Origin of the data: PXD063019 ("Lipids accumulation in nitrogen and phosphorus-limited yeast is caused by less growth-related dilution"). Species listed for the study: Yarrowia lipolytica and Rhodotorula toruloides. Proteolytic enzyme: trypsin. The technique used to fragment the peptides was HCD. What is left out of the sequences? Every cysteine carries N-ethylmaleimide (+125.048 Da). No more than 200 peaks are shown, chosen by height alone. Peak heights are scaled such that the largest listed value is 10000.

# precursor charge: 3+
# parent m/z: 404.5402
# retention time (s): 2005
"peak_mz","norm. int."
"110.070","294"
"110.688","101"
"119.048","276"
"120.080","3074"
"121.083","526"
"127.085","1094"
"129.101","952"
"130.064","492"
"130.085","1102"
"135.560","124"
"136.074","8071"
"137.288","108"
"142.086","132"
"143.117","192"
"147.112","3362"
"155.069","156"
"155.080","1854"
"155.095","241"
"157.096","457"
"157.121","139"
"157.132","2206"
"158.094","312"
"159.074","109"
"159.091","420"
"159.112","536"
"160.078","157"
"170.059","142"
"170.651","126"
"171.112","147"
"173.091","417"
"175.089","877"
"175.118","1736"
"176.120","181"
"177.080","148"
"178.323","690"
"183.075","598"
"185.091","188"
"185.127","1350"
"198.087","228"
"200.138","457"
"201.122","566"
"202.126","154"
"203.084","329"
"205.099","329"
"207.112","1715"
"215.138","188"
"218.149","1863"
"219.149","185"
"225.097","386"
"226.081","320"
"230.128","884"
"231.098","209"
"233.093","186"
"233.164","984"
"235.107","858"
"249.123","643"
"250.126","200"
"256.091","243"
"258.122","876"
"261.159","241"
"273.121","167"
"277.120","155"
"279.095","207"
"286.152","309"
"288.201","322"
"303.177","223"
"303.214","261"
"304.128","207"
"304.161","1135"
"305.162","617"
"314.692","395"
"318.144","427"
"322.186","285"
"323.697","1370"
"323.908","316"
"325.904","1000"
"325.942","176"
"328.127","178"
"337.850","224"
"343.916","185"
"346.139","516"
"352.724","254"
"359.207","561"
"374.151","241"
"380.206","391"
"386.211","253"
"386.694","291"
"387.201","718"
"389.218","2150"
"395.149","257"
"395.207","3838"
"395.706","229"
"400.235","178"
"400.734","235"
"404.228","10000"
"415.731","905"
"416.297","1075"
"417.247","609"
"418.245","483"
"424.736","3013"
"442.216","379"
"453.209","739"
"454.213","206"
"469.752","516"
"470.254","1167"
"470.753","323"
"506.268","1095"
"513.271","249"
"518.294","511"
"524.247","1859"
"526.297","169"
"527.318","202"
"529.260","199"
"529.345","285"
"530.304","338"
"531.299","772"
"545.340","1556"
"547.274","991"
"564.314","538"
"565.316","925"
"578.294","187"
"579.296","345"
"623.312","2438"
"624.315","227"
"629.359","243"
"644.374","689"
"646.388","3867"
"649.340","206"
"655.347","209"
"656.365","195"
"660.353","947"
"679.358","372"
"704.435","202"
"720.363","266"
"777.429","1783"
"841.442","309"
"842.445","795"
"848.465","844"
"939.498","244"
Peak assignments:
m/z 129.10: y1-H2O
m/z 130.09: y1-NH3
m/z 136.07: Y immonium
m/z 147.11: y1
m/z 173.09: a2
m/z 183.08: b2-H2O
m/z 200.14: y3-NH3++
m/z 303.21: y2
m/z 314.69: y5-H2O++
m/z 323.70: y5++
m/z 337.85: y8+++
m/z 346.14: b3-H2O
m/z 389.22: y6++
m/z 415.73: y7-H2O++
m/z 416.30: y3
m/z 424.74: y7++
m/z 506.27: y8++
m/z 524.25: b9-H2O++
m/z 545.34: y4
m/z 629.36: y5-NH3
m/z 646.39: y5
m/z 777.43: y6
m/z 848.47: y7
Likeliest peptide: EAYAMTELRK (confidence 99%)
Modifications: none; Molecular formula: C52H86N14O17S; Theoretical neutral mass: 1210.6016 Da; Precursor error: -2.3 ppm; Matched intensity: 34%; Observed mass: 1210.599 Da; Residues the ladder does not order: E1-A2